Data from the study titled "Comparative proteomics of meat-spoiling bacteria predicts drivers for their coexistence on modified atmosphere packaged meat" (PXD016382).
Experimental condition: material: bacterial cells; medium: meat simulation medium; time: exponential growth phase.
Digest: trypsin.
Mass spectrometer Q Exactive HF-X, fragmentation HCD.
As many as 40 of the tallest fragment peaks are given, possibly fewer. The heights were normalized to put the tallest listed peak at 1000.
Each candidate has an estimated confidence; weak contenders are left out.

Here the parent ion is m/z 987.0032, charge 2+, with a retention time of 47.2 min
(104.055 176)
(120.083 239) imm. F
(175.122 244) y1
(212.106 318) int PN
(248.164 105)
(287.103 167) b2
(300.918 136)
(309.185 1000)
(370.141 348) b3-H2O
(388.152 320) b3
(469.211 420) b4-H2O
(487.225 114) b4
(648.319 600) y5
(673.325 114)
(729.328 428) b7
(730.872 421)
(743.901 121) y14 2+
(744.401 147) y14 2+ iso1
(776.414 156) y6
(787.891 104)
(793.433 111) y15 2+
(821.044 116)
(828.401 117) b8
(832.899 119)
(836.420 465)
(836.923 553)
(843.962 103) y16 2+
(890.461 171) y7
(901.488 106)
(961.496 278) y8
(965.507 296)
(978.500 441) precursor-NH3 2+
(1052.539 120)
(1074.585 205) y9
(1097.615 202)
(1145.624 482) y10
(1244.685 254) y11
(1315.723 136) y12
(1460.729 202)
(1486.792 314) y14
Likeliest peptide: (carb)-NETVGNAVALANKPNFDR (fairly high, 85%)
Error: +7.9 ppm
Explained intensity: 60%
Cleavages seen: 12 of 17
Measured neutral mass: 1971.992 Da
Stretches of unproven order: N1-E2, G5-N6, P14-D17